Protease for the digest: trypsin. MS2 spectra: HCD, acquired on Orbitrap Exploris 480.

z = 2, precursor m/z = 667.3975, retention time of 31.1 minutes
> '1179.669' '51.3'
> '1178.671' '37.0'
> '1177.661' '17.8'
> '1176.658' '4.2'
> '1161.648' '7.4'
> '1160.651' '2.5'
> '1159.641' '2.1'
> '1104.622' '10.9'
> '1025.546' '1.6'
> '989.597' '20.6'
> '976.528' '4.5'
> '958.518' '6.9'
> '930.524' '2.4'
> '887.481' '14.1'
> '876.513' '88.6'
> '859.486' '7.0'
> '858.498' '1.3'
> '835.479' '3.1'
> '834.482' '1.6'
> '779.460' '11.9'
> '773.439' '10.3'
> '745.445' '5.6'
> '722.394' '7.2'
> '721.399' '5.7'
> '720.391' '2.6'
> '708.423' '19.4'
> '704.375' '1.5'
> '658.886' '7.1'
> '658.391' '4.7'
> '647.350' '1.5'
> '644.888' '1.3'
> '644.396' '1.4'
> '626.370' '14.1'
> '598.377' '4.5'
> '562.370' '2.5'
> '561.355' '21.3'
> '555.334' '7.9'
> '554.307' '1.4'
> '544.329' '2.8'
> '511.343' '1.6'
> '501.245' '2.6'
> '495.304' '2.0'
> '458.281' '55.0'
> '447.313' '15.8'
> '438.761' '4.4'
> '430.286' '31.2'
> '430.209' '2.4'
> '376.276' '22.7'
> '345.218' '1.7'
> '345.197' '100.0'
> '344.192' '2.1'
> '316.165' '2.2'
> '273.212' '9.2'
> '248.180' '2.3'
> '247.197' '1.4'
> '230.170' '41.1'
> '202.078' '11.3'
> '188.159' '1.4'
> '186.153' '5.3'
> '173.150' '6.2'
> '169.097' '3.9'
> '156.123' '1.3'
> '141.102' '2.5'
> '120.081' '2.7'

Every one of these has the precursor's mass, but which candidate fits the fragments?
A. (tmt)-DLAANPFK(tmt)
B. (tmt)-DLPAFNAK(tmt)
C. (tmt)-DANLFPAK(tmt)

(tmt)-DLPAFNAK(tmt), listed as B. Matched b and y ions per candidate: 8 for A, 16 for B and 7 for C.

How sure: 0.99
Peak identities:
mz,ion
120.081,imm(F)
141.102,internal PA-CO
169.097,internal PA
230.170,intact tag
316.165,internal PAF
345.197,b1
376.276,y1
430.209,internal PAFN
430.286,a2
438.761,y6^2+
447.313,y2
458.281,b2
495.304,y7^2+
501.245,internal PAFNA
544.329,y3-NH3
555.334,b3
561.355,y3
598.377,a4
626.370,b4
658.391,parent-H2O^2+
658.886,parent-NH3^2+
708.423,y4
745.445,a5
773.439,b5
779.460,y5
859.486,y6-NH3
876.513,y6
887.481,b6
930.524,a7
958.518,b7
989.597,y7